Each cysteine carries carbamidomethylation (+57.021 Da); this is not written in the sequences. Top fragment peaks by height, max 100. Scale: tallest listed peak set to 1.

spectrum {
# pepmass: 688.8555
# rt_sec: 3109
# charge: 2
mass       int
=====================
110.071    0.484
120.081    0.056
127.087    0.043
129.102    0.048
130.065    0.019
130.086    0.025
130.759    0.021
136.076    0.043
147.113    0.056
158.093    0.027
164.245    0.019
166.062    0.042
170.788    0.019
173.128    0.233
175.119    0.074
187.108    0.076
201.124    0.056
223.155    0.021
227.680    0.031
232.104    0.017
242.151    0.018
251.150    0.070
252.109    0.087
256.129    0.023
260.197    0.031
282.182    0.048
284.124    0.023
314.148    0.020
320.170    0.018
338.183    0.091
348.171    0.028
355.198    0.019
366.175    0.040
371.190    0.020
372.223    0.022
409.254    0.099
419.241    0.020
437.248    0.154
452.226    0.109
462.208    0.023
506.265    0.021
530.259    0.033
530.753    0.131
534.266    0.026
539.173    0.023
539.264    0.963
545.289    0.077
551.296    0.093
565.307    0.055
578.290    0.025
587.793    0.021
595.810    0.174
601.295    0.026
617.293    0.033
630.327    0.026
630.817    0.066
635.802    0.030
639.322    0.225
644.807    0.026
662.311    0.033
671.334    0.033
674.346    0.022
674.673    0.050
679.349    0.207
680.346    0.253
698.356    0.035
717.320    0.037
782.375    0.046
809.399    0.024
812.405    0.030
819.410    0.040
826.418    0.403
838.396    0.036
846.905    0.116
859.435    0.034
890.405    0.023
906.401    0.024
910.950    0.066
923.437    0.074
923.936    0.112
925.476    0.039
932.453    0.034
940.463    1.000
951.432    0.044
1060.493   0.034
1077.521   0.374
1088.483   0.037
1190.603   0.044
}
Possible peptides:
1) VSIHNFNINYR (0.99)
PTMs: none | Calculated mass: 1375.6997 Da | Precursor error: -2.3 ppm | Share of listed intensity explained: 78% | Backbone bonds with an ion: 10 of 10 | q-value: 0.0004 | Protein match: Bone marrow proteoglycan (PRG2, P13727) | Specificity: one end was not made by the enzyme
Peak assignments: 940.463 = y7; 539.264 = y8++; 110.071 = immonium H; 826.418 = y6; 1077.521 = y8; 680.346 = precursor-NH3++; 173.128 = int SI-CO; 639.322 = y10++; 679.349 = y5; 595.810 = y9++; 437.248 = b4; 530.753 = y8-NH3++; 452.226 = y3; 409.254 = a4; 551.296 = b5; 338.183 = y2; 252.109 = int HN; 187.108 = b2; 175.119 = y1; 923.437 = y7-NH3; 251.150 = int IH; 630.817 = y10-NH3++; 120.081 = immonium F; 201.124 = int SI; 565.307 = y4; 282.182 = b3-H2O; 1190.603 = y9; 136.076 = immonium Y; 925.476 = b8; 698.356 = b6; 1060.493 = y8-NH3; 812.405 = b7; 158.093 = y1-NH3; 534.266 = b5-NH3; 809.399 = y6-NH3; 223.155 = int IH-CO; 419.241 = b4-H2O; 320.170 = y2-H2O

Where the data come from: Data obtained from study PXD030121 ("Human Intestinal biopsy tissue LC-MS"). Source organism: Homo sapiens. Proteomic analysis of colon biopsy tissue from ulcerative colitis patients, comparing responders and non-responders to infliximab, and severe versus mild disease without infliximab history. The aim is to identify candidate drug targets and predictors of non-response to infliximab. Digested with trypsin. MS2 spectra: HCD, acquired on Orbitrap Exploris 480.